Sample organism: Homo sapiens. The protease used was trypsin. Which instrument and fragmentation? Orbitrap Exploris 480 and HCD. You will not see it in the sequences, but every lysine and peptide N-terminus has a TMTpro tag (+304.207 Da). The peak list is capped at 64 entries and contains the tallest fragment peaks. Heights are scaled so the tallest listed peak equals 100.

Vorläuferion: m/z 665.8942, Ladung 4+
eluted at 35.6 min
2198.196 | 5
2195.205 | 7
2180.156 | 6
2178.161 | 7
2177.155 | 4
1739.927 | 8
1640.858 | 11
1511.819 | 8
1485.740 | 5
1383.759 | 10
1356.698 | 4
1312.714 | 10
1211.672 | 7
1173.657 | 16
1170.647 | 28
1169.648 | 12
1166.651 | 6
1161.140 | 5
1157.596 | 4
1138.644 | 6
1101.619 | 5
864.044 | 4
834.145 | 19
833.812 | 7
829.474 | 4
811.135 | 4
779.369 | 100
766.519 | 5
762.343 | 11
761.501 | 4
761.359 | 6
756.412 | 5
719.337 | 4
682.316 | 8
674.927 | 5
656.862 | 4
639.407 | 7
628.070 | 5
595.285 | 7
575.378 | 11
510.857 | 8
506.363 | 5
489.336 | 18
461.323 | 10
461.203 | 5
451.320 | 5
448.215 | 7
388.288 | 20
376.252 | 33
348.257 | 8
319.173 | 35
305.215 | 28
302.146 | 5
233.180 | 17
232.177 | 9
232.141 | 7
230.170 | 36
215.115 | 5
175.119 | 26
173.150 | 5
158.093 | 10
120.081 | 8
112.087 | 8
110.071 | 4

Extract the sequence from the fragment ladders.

Converting the precursor at m/z 665.8942 (4+) to neutral mass gives 2659.548 Da.

y-ion series, C-terminus onward, starting at 19.018 (water plus a proton):
y1 175.119: +156.101 = R
y2 232.141: +57.022 = G
y3 319.173: +87.032 = S
y4 448.215: +129.042 = E
y5 595.285: +147.070 = F
y6 682.316: +87.031 = S
y7 779.369: +97.053 = P
y8 1211.672: +432.303 = K(+304.21)
y9 1312.714: +101.042 = T
y10 1383.759: +71.045 = A
y11 1511.819: +128.060 = Q
y12 1640.858: +129.039 = E
y13 1739.927: +99.069 = V
End of the y ladder to MH+: 920.63 = residues left unassigned

b-ion ladder, read starting at the N-terminus, from a single proton (1.007):
b1 376.252: +375.245 = A with the terminal +304.21
b2 489.336: +113.084 = L/I

Between the cleavages of b 489.336 and y 1739.927, by the precursor mass: 432.30 = K(+304.21)

AIKVEQATKPSFESGR is the matched peptide, and its calculated mass is 2659.548 Da. The masses do not tell L from I, so that choice is not read from the ladders.

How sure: 99%
Assignments: 779.369 [y(7)]; 319.173 [y(3)]; 376.252 [b(1)]; 305.215 [cleaved tag]; 175.119 [y(1)]; 489.336 [b(2)]; 1640.858 [y(12)]; 762.343 [y(7)-NH3]; 575.378 [b(5)^2+]; 158.093 [y(1)-NH3]; 461.323 [b(3)^2+]; 1312.714 [y(9)]; 1383.759 [y(10)]; 348.257 [a(1)]; 112.087 [Imm-R-NH3]; 682.316 [y(6)]; 510.857 [b(4)^2+]; 120.081 [Imm-F]; 1511.819 [y(11)]; 1739.927 [y(13)]; 448.215 [y(4)]; 1211.672 [y(8)]; 639.407 [b(6)^2+]; 595.285 [y(5)]; 232.141 [y(2)]; 761.359 [y(7)-H2O]; 215.115 [y(2)-NH3]; 461.203 [int. PSFE]; 628.070 [b(9)^3+]; 674.927 [b(7)^2+]; 756.412 [y(11)^2+]; 302.146 [y(3)-NH3]; 656.862 [y(9)^2+]